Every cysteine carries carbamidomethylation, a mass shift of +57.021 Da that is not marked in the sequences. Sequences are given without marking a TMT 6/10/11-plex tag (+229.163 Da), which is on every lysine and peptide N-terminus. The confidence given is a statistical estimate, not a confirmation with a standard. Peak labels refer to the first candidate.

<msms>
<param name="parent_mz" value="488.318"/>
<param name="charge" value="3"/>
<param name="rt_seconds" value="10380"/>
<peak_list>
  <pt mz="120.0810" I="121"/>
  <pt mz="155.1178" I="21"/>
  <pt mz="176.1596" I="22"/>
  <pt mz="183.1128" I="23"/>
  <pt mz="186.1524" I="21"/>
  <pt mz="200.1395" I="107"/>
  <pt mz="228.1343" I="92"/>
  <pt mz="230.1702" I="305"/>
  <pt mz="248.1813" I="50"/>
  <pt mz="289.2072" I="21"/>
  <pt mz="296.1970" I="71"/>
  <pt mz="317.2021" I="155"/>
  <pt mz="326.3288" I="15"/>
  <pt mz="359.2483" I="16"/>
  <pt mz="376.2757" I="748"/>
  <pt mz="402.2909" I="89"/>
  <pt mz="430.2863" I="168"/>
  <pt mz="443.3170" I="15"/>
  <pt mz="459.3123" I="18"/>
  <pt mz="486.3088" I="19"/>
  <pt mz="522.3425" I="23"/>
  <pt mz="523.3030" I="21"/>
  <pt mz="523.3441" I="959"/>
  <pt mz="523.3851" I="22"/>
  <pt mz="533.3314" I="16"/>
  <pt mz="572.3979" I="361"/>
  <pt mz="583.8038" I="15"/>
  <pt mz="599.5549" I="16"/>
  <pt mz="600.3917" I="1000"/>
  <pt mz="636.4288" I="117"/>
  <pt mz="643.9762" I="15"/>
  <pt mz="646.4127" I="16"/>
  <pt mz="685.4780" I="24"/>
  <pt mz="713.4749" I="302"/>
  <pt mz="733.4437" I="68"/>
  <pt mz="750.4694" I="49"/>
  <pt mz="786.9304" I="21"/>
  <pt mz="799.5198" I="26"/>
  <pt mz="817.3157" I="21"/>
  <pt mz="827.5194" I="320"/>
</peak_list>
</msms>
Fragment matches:
120.0810	imm F
200.1395	internal-LN-CO
228.1343	internal-LN
230.1702	intact tag
289.2072	a1
317.2021	b1
359.2483	y1-NH3
376.2757	y1
402.2909	a2
430.2863	b2
459.3123	a3
523.3441	y2
572.3979	a4
600.3917	b4
636.4288	y3
685.4780	a5
713.4749	b5
733.4437	y4-NH3
750.4694	y4
799.5198	a6
827.5194	b6
Top hit: SIGILNIFK, 0.99
Monoisotopic mass: 1461.9325 Da | Species: Homo sapiens | Observed mass: 1461.932 Da | Order not fixed by the main ion series: G3-I4

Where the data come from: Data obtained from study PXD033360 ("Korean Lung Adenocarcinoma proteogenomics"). Material from Homo sapiens was analysed. Sample details: material: lung tissue; clinical group: never-smoker lung adenocarcinoma without EGFR or ALK alteration; extract: tryptic peptides, high-pH reversed-phase fraction, global proteome; fraction: 11. Protease: trypsin. Fragmentation was carried out by HCD, with Q Exactive as the instrument.